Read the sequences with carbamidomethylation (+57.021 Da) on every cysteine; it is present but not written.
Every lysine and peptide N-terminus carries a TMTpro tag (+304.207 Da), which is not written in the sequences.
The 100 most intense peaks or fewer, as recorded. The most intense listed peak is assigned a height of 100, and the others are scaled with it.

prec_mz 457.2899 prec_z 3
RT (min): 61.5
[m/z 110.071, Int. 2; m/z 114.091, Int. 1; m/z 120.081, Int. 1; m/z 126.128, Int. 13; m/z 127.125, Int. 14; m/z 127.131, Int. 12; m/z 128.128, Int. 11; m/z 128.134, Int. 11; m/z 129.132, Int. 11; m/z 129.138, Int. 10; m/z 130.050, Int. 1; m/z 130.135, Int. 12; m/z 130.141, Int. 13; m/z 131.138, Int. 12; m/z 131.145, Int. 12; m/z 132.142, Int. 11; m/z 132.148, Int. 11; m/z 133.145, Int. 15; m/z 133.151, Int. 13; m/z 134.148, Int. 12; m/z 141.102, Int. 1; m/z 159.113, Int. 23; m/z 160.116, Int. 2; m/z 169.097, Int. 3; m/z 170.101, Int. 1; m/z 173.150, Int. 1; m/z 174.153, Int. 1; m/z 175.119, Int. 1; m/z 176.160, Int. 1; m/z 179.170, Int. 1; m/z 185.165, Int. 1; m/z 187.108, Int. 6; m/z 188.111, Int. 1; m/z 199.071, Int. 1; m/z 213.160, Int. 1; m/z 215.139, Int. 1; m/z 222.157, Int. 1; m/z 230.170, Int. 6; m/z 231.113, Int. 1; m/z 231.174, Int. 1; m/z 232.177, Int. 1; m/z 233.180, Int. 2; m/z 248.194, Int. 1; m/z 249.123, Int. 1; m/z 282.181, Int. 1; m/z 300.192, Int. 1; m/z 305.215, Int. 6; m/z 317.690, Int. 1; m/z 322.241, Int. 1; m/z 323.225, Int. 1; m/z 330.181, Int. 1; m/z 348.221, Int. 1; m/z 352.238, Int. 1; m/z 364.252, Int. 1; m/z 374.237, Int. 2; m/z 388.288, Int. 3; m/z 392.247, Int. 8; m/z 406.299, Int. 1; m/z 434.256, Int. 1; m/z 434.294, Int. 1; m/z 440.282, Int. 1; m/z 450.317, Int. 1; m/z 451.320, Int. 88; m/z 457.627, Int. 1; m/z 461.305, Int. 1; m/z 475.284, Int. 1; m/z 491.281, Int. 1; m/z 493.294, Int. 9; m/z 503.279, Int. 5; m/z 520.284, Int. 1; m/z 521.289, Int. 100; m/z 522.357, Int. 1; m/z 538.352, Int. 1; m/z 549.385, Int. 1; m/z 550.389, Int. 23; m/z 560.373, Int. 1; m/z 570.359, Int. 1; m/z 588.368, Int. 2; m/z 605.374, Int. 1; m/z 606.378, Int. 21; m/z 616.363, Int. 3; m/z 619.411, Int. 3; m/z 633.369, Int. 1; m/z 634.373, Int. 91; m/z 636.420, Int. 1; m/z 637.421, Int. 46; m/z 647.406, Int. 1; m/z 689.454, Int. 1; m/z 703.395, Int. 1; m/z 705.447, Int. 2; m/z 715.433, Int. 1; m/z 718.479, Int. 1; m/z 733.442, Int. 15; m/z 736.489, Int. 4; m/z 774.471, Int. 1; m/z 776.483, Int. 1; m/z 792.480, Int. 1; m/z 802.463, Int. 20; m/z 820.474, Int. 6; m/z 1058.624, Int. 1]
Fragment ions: y1+ 451.320 | y2+ 550.389 | y3+ 637.421 | y4+ 736.489 | b1+ 392.247 | b2+ 521.289 | b3+ 634.373 | b4+ 733.442 | b5+ 820.474 | y1-NH3+ 434.294 | y3-H2O+ 619.411 | y4-H2O+ 718.479 | b2-H2O+ 503.279 | b3-H2O+ 616.363 | b4-H2O+ 715.433 | b5-H2O+ 802.463 | a1+ 364.252 | a2+ 493.294 | a3+ 606.378 | a4+ 705.447 | a5+ 792.480 | internal VS-CO 159.113 | internal VS-H2O 169.097 | internal IV-CO 185.165 | internal VS 187.108 | internal IV 213.160 | internal IVS-H2O 282.181 | internal IVS 300.192 | intact tag 305.215 | reporter 126.128 | reporter 127.125 | reporter 127.131 | reporter 128.128 | reporter 128.134 | reporter 129.132 | reporter 129.138 | reporter 130.135 | reporter 130.141 | reporter 131.138 | reporter 131.145 | reporter 132.142 | reporter 132.148 | reporter 133.145 | reporter 133.151 | reporter 134.148 | internal VS-CO M+1 160.116 | internal VS-H2O M+1 170.101 | internal VS M+1 188.111
Possible sequences:
1. SEIVSVK | 0.99
Mods: only the fixed ones | Formula: C49[13C]14H110N10[15N]4O18 | Monoisotopic mass: 1368.8474 Da | Measured neutral mass: 1368.848 Da

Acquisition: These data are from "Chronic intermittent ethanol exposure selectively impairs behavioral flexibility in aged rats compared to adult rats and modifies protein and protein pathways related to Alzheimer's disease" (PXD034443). Sample: Rattus norvegicus. Recorded for this sample: material: hippocampus; time: young adult (8 weeks old at start); tmt mix: ethanol gavage and water gavage rats; fraction: 5. Digest: trypsin. The data come from Q Exactive HF.